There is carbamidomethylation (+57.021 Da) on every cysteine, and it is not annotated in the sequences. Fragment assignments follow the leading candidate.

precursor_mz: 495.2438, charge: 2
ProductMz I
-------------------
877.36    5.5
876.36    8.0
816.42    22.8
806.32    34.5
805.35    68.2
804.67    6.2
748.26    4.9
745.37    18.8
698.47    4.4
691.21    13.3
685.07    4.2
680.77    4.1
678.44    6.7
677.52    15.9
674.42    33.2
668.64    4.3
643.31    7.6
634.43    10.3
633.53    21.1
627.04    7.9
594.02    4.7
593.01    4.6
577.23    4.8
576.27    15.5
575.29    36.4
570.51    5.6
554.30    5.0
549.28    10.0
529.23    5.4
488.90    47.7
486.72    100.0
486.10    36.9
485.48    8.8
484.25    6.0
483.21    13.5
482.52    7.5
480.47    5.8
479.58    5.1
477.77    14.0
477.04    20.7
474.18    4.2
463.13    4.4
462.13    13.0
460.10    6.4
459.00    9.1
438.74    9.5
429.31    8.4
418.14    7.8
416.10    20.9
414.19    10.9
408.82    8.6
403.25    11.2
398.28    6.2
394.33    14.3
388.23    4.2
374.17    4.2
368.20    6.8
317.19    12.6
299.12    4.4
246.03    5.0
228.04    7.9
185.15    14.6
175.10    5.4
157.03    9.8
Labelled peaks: 175.10 is y1 +R | 418.14 is y3 +WG | 576.27 is y5 +GT | 691.21 is y6 +D | 748.26 is y7 +G | 805.35 is y8 +G | 403.25 is y8^2+ | 876.36 is y9 +A | 438.74 is y9^2+ | 185.15 is b2 +LA | 299.12 is b4 +GG | 414.19 is b5 +D | 394.33 is y8-H2O^2+ | 554.30 is b7-H2O | 157.03 is a2 or y1-H2O | 486.72 is precursor-H2O^2+ | 577.23 is y5 13C | 806.32 is y8 13C | 877.36 is y9 13C
Possible sequences:
#1 LAGGDGTWGR - 99%
Elemental formula: C42H64N14O14
Calculated mass: 988.4726 Da
Mass error: +0.4 ppm
Matched intensity: 40%
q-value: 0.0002

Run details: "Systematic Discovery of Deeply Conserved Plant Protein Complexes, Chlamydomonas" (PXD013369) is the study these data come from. The specimen is from Chlamydomonas reinhardtii. Sample details: run type: fraction series; strain: UTEX 2337 (cell wall-less); material: whole cells; extract: nuclear extract (CelLytic PN kit); method: size exclusion fractionation (BioSep-SEC-s4000), Orbitrap Fusion; fraction: 14. The digestion used trypsin. MS2 resolution: low (0.5 m/z tolerance).